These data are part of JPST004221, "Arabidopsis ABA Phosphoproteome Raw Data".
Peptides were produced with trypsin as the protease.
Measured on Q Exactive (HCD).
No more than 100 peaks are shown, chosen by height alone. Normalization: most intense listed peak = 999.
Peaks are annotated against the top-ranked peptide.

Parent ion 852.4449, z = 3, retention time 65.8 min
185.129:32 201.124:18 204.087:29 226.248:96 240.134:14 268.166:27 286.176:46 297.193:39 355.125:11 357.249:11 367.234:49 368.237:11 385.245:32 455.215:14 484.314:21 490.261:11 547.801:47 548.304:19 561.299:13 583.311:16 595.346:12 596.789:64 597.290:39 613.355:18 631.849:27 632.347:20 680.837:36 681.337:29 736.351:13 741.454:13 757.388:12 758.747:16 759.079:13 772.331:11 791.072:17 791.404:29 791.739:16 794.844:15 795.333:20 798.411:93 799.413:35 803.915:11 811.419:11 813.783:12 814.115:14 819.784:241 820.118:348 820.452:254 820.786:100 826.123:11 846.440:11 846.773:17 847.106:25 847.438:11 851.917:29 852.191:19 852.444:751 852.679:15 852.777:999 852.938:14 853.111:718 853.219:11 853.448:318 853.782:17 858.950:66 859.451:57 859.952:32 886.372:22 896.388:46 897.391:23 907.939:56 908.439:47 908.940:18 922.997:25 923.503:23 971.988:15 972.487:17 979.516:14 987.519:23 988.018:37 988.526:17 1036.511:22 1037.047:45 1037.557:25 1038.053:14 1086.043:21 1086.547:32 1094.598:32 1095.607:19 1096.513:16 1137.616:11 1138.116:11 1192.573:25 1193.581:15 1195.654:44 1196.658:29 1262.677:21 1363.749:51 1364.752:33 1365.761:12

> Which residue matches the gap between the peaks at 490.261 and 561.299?
The gap comes to 71.038. The residue that fits is alanine (A), residue mass 71.037.

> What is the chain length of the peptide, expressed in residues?
A total of 24 residues.

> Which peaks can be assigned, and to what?
490.261 is y4; 561.299 is y5; 896.388 is y8; 1192.573 is y11; 596.789 is y11 2+; 680.837 is y13 2+; 907.939 is y17 2+; 971.988 is y18 2+; 1036.511 is y19 2+; 1086.043 is y20 2+; 757.388 is y21 3+; 791.072 is y22 3+; 185.129 is b2; 286.176 is b3; 385.245 is b4; 484.314 is b5; 613.355 is b6; 741.454 is b7; 1195.654 is b11; 1363.749 is b13; 798.411 is y8-H3PO4; 1094.598 is y11-H3PO4; 547.801 is y11-H3PO4 2+; 1262.677 is y13-H3PO4; 631.849 is y13-H3PO4 2+; 736.351 is y14-H2O 2+; 858.950 is y17-H3PO4 2+; 922.997 is y18-H3PO4 2+; 987.519 is y19-H3PO4 2+; 1037.047 is y20-H3PO4 2+; 268.166 is b3-H2O; 367.234 is b4-H2O; 595.346 is b6-H2O; 357.249 is a4; 819.784 is parent-H3PO4 3+; 846.440 is parent-H2O 3+; 852.444 is parent 3+; 201.124 is TV internal; 240.134 is APA internal; 297.193 is PAK internal; 455.215 is PVEE internal; 368.237 is b4-H2O isotope; 548.304 is y11-H3PO4 2+ isotope; 597.290 is y11 2+ isotope; 632.347 is y13-H3PO4 2+ isotope; 681.337 is y13 2+ isotope; 791.404 is y22 3+ isotope; 791.739 is y22 3+ 2nd isotope; 799.413 is y8-H3PO4 isotope; 820.118 is parent-H3PO4 3+ isotope; 820.452 is parent-H3PO4 3+ 2nd isotope; 820.786 is parent-H3PO4 3+ 3rd isotope; 846.773 is parent-H2O 3+ isotope; 847.106 is parent-H2O 3+ 2nd isotope; 847.438 is parent-H2O 3+ 3rd isotope; 852.777 is parent 3+ isotope; 853.111 is parent 3+ 2nd isotope; 853.448 is parent 3+ 3rd isotope; 859.451 is y17-H3PO4 2+ isotope; 859.952 is y17-H3PO4 2+ 2nd isotope; 897.391 is y8 isotope; 908.439 is y17 2+ isotope; 908.940 is y17 2+ 2nd isotope; 923.503 is y18-H3PO4 2+ isotope; 972.487 is y18 2+ isotope; 988.018 is y19-H3PO4 2+ isotope; 988.526 is y19-H3PO4 2+ 2nd isotope; 1037.557 is y20-H3PO4 2+ isotope; 1038.053 is y20-H3PO4 2+ 2nd isotope; 1086.547 is y20 2+ isotope; 1095.607 is y11-H3PO4 isotope; 1193.581 is y11 isotope; 1196.658 is b11 isotope; 1364.752 is b13 isotope; 1365.761 is b13 2nd isotope

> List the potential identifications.
ALTVVEKPVEEPAPAKPAS(ph)ASLDR (99%)